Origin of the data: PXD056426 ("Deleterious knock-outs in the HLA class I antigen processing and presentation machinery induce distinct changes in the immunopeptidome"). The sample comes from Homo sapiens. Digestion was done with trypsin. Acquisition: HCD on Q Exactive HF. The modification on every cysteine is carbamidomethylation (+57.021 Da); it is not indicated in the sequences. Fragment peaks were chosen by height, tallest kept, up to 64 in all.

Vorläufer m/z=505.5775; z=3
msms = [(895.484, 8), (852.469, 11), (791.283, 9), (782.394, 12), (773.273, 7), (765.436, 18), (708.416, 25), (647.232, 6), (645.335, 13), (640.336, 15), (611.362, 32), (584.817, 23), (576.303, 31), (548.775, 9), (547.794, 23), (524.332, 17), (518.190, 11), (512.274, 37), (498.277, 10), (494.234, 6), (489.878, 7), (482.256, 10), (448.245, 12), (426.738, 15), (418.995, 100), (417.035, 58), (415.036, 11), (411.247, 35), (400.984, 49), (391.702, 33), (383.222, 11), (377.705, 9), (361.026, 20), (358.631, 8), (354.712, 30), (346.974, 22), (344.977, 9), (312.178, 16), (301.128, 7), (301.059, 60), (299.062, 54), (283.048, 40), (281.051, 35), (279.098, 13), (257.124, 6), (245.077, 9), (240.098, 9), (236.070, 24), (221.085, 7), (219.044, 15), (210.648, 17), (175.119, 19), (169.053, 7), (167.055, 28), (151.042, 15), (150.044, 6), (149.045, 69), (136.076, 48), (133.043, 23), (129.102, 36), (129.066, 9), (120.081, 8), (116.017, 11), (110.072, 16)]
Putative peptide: M(+15.99)REIVHIQAGQCG
Match confidence: leaning
Other possibilities: M(+15.99)REIVHLQAGQCG (doubtful)
The sequence fits with Ile and with Leu.
Precursor neutral mass: 1513.711 Da
Peak annotations (best match): 110.072: imm(H); 133.043: imm(C(cam)); 236.070: y2; 391.702: b6^2; 448.245: b7^2; 512.274: b8^2; 547.794: b9^2; 576.303: b10^2; 640.336: b11^2; 645.335: b5; 782.394: b6; 895.484: b7